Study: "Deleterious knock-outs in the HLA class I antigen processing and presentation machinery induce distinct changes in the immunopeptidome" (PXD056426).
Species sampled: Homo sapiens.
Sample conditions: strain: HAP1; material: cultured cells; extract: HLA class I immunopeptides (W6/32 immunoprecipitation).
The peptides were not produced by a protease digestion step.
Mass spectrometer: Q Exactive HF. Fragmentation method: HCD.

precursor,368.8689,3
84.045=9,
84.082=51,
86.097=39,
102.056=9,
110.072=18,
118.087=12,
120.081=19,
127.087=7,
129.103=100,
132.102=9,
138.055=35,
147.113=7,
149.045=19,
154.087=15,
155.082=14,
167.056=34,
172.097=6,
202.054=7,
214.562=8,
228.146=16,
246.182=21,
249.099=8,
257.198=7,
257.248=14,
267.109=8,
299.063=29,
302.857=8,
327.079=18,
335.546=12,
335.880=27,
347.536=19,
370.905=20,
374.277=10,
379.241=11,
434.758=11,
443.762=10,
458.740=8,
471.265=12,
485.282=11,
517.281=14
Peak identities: 118.087 [y1 +V]; 246.182 [y2 +K]; 374.277 [y3 +K]; 379.241 [y6²⁺ +HFV]; 443.762 [y7²⁺ +E]; 517.281 [y8²⁺ +M(ox)]; 434.758 [y7-H2O²⁺]; 485.282 [y8-CH4SO²⁺]; 155.082 [b2-CH4SO]; 347.536 [prec-CH4SO³⁺]; 84.045 [immonium E-H2O]; 84.082 [immonium K-NH3]; 102.056 [immonium E]; 110.072 [immonium H]; 120.081 [immonium F]
Likeliest peptide: AM(ox)EHFVKKV
Posterior probability: 99%
Lower-ranked matches: none found
Mods: oxidation on M2 | Chemical formula: C50H81N13O13S | Calculated mass: 1103.5798 Da | Error: +4.6 ppm | Explained intensity: 34% | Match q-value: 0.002 | Protein match: A-kinase anchor protein 8-like (AKAP8L, Q9ULX6) | Species: Homo sapiens | Residues the ladder does not order: H4-V6